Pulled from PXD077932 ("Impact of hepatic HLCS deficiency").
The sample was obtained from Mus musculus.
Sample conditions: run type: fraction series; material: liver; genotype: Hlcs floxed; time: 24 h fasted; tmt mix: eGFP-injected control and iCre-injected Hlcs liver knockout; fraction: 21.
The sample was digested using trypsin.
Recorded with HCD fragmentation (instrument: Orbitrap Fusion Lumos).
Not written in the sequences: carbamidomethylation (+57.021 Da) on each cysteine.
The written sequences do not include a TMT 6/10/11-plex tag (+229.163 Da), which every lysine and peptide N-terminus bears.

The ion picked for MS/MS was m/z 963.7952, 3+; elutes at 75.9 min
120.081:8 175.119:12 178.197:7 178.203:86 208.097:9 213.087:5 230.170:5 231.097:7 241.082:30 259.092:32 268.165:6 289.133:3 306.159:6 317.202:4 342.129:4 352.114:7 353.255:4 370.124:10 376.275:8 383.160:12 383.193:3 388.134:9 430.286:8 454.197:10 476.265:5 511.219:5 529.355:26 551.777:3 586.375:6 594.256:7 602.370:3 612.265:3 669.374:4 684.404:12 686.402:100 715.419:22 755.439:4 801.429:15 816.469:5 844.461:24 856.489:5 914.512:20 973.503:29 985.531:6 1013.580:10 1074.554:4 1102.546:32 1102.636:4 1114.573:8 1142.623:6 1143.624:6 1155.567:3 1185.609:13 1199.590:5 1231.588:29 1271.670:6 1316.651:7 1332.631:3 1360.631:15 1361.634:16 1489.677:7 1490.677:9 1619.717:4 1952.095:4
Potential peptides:
#1 SLVGEEEEEEEEEEVLDPLGIMR (99%)
PTMs: only the fixed ones; Theoretical neutral mass: 2888.3688 Da; Mass error: -1.7 ppm; Bonds covered: 20 of 22; Protein match: HCLS1-binding protein 3 (Hs1bp3, Q3TC93); Residues: 191-213; Taxon: Mus musculus; Precursor neutral mass: 2888.364 Da
Assigned peaks:
- y1 +R, 175.119
- y2 +M, 306.159
- y4 +GI, 476.265
- y6 +PL, 686.402
- y7 +D, 801.429
- y8 +L, 914.512
- y9 +V, 1013.580
- y10 +E, 1142.623
- y11 +E, 1271.670
- b1 +S, 317.202
- b2 +L, 430.286
- b3 +V, 529.355
- b4 +G, 586.375
- b5 +E, 715.419
- b6 +E, 844.461
- b7 +E, 973.503
- b8 +E, 1102.546
- b9 +E, 1231.588
- b10 +E, 1360.631
- b11 +E, 1489.677
- y2-NH3, 289.133
- y6-NH3, 669.374
- a6, 816.469
- a8, 1074.554
- a10, 1332.631
- internal DP, 213.087
- internal EE-CO, 231.097
- internal EE-H2O, 241.082
- internal EE, 259.092
- internal PLG, 268.165
- internal EEE-H2O, 370.124
- internal DPLG, 383.193
- internal EEE, 388.134
- whole tag, 230.170
- y10 M+1, 1143.624
- b10 M+1, 1361.634
- b11 M+1, 1490.677